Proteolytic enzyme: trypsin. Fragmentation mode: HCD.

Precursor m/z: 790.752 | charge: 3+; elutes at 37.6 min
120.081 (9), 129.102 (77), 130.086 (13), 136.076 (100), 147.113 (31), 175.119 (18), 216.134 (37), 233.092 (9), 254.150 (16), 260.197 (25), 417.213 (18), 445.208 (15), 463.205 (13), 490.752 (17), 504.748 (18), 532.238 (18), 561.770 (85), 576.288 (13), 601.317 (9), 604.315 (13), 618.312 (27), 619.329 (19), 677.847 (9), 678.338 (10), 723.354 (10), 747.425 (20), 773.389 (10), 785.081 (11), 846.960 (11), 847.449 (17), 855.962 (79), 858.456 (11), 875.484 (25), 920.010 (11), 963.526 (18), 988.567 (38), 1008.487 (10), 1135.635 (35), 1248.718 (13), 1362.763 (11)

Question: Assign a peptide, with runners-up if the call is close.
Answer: (pyro)-QGIYSKPGGHNLFIQKTEELK
Probability correct: 99%

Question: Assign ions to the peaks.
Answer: 120.08: imm F, 129.10: y1-H2O, 130.09: y1-NH3, 136.08: imm Y, 147.11: y1, 216.13: internal SK, 254.15: a3, 260.20: y2, 417.21: a4, 445.21: b4, 463.21: internal PGGHN, 504.75: b10++, 532.24: b5, 561.77: b11++, 576.29: internal PGGHNL, 601.32: y5-H2O, 618.31: b12++, 619.33: y5, 747.43: y6, 785.08: precursor-NH3+++, 846.96: y15-H2O++, 847.45: y15-NH3++, 855.96: y15++, 858.46: y7-NH3, 875.48: y7, 920.01: y16++, 963.53: y17++, 988.57: y8, 1008.49: b10, 1135.64: y9, 1248.72: y10, 1362.76: y11